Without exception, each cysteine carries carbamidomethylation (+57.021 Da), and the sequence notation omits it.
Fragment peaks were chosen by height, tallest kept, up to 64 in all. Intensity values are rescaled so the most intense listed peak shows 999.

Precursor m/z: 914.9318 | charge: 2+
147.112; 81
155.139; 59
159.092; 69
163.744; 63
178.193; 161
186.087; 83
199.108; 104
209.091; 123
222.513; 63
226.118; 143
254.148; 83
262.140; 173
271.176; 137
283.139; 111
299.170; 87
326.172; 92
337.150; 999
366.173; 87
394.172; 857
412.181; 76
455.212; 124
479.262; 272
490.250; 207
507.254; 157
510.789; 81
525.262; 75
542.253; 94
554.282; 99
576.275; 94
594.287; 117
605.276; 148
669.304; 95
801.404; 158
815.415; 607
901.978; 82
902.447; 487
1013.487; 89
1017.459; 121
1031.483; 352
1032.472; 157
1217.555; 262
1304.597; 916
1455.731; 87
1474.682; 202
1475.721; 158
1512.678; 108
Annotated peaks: 147.112: y1+ | 262.140: y2+ | 490.250: y4+ | 605.276: y5+ | 815.415: y7+ | 902.447: y8+ | 1031.483: y9+ | 1217.555: y10+ | 1304.597: y11+ | 1474.682: y13+ | 412.181: b4+ | 525.262: b5+ | 1013.487: y9-H2O+ | 209.091: b2-H2O+ | 337.150: b3-H2O+ | 394.172: b4-H2O+ | 507.254: b5-H2O+ | 594.287: b6-H2O+ | 199.108: a2+ | 186.087: internal QG | 226.118: internal PQ | 283.139: internal PQG | 299.170: internal QGI | 326.172: internal PLD | 455.212: internal PLDE | 554.282: internal PLDEV | 669.304: internal PLDEVD | 159.092: immonium W
Proposed peptide: EPQGISWESPLDEVDK, firm
Elemental formula: C80H121N19O30
Mass error: -2.0 ppm
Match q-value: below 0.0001
Protein: Protein kinase C theta type (PRKCQ, Q04759)
Protein's organism: Homo sapiens
Order not fixed by the main ion series: E1-Q3, P10-L11, E13-V14

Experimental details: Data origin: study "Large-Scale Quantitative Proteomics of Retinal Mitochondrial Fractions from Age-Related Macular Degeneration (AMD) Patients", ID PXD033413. Organism: Homo sapiens. Sample conditions: material: retinal pigment epithelium, organelle-enriched fraction; clinical group: no AMD (Minnesota Grading System stage 1). The proteins were cleaved with trypsin. MS used: Orbitrap Fusion Lumos.